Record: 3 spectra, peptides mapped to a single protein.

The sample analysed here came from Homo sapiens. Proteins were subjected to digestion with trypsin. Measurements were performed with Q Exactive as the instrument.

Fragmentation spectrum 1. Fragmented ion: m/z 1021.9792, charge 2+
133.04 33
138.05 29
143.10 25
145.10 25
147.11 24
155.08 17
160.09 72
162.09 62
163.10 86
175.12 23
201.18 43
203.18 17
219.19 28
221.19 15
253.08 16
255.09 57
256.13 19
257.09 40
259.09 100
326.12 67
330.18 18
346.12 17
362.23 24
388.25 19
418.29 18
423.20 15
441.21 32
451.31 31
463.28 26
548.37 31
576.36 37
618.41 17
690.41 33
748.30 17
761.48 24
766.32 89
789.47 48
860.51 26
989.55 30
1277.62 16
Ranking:
#1 [iTRAQ8plex]-GTLGGVAEC[Carbamidomethyl]QPGTGQC[Carbamidomethyl]F [0.99]
Ion assignments:
133.04 33 C(cam) immonium
138.05 29 unknown
143.10 25 unknown
145.10 25 unknown
147.11 24 unknown
155.08 17 unknown
160.09 72 unknown
162.09 62 unknown
163.10 86 unknown
175.12 23 unknown
201.18 43 unknown
203.18 17 unknown
219.19 28 unknown
221.19 15 unknown
253.08 16 unknown
255.09 57 unknown
256.13 19 int. PGT
257.09 40 unknown
259.09 100 unknown
326.12 67 y2
330.18 18 unknown
346.12 17 int. GQC[Carbamidomethyl]
362.23 24 b1
388.25 19 unknown
418.29 18 unknown
423.20 15 unknown
441.21 32 int. PGTGQ
451.31 31 unknown
463.28 26 b2
548.37 31 a3
576.36 37 b3
618.41 17 unknown
690.41 33 b5
748.30 17 y7-H2O
761.48 24 a6
766.32 89 y7
789.47 48 b6
860.51 26 b7
989.55 30 b8
1277.62 16 unknown

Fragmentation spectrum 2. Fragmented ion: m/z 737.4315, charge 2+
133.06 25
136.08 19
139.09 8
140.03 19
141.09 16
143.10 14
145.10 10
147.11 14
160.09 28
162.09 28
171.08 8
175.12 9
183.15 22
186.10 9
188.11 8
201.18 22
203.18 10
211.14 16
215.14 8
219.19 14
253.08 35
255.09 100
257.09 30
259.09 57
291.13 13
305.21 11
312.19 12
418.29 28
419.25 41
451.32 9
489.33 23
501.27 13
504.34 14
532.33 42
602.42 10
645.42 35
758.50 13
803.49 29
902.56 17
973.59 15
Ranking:
#1 [iTRAQ8plex]-LALSNVAPLTGN [0.99]
Ion assignments:
133.06 25 y1
136.08 19 unknown
139.09 8 unknown
140.03 19 unknown
141.09 16 unknown
143.10 14 unknown
145.10 10 unknown
147.11 14 unknown
160.09 28 unknown
162.09 28 unknown
171.08 8 unknown
175.12 9 unknown
183.15 22 unknown
186.10 9 unknown
188.11 8 unknown
201.18 22 unknown
203.18 10 unknown
211.14 16 unknown
215.14 8 unknown
219.19 14 unknown
253.08 35 unknown
255.09 100 unknown
257.09 30 unknown
259.09 57 unknown
291.13 13 y3
305.21 11 unknown
312.19 12 int. PLT
418.29 28 b1
419.25 41 unknown
451.32 9 unknown
489.33 23 b2
501.27 13 y5
504.34 14 unknown
532.33 42 unknown
602.42 10 b3
645.42 35 unknown
758.50 13 unknown
803.49 29 b5
902.56 17 b6
973.59 15 b7

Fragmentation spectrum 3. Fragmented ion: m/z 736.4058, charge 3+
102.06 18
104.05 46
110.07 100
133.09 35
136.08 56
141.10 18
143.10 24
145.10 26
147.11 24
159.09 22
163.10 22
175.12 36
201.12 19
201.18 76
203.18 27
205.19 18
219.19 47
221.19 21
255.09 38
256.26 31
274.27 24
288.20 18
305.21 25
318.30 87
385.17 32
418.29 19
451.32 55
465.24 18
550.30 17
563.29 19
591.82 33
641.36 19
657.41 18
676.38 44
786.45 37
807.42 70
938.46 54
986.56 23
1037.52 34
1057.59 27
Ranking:
#1 [iTRAQ8plex]-EELMMVLASLEQLQIR [0.99]
Ion assignments:
102.06 18 E immonium
104.05 46 M immonium
110.07 100 unknown
133.09 35 unknown
136.08 56 unknown
141.10 18 unknown
143.10 24 unknown
145.10 26 unknown
147.11 24 unknown
159.09 22 unknown
163.10 22 unknown
175.12 36 y1
201.12 19 unknown
201.18 76 unknown
203.18 27 unknown
205.19 18 unknown
219.19 47 unknown
221.19 21 unknown
255.09 38 unknown
256.26 31 unknown
274.27 24 unknown
288.20 18 y2
305.21 25 cleaved tag
318.30 87 unknown
385.17 32 unknown
418.29 19 unknown
451.32 55 unknown
465.24 18 unknown
550.30 17 unknown
563.29 19 b2
591.82 33 unknown
641.36 19 unknown
657.41 18 y5
676.38 44 b3
786.45 37 y6
807.42 70 b4
938.46 54 b5
986.56 23 y8
1037.52 34 b6
1057.59 27 y9

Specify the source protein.
Laminin subunit alpha-5 (LAMA5, O15230).